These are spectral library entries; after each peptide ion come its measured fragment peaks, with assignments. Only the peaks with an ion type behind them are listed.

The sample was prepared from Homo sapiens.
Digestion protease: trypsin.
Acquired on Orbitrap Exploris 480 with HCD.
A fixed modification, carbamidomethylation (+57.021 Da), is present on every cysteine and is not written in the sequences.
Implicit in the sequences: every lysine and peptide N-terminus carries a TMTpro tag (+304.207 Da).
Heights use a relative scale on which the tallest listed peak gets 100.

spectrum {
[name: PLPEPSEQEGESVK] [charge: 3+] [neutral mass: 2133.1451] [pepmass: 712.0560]
Product m/z  intensity %  Annotation
157.097  6  PS-CO internal
167.081  10  PS-H2O internal
185.092  10  PS internal
187.071  9  EG internal
199.071  5  SE-H2O internal
217.082  5  SE internal
227.103  10  PE internal
230.114  3  EQ-CO internal
240.098  10  EQ-H2O internal
258.108  11  EQ internal
296.124  15  EPS-H2O internal
305.214  18  whole tag
314.135  10  EPS internal
442.193  16  PSEQ internal
451.320  85  y1
487.356  26  a2
515.351  100  b2
550.388  23  y2
571.235  6  PSEQE internal
637.420  36  y3
741.447  98  b4
766.462  6  y4
823.484  22  y5
907.522  4  b6-H2O
925.531  7  b6
952.528  7  y6
1054.574  12  b7
1182.631  3  b8
}
Estimated probability: 99%

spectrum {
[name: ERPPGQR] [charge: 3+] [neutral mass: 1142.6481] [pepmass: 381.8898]
Product m/z  intensity %  Annotation
112.087  27  imm. R-NH3
158.092  15  y1-NH3
175.119  100  y1
277.656  6  y5^2+
305.214  12  whole tag
355.706  5  y6^2+
434.257  6  b1
440.225  5  y4-NH3
457.252  21  y4
537.277  6  y5-NH3
554.305  35  y5
573.331  7  b2-NH3
693.380  5  y6-NH3
}
Estimated probability: 98%

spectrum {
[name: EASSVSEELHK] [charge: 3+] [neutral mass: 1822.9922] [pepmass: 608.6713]
Product m/z  intensity %  Annotation
110.071  96  imm. H
189.087  6  SE-CO internal
217.082  15  SE internal
251.150  8  LH internal
294.693  71  y2^2+
305.214  24  whole tag
346.124  9  SEE internal
351.235  7  y3^2+
434.257  31  b1
451.320  100  y1
505.294  20  b2
574.315  9  b3-H2O
588.378  67  y2
592.326  30  b3
651.364  7  a4
661.347  36  b4-H2O
679.358  59  b4
701.462  16  y3
750.431  8  a5
760.415  9  b5-H2O
778.426  27  b5
847.447  14  b6-H2O
865.458  19  b6
976.492  6  b7-H2O
994.501  18  b7
1046.580  11  y6
1095.549  6  a8
1123.543  33  b8
1236.631  9  b9
}
Estimated probability: 99%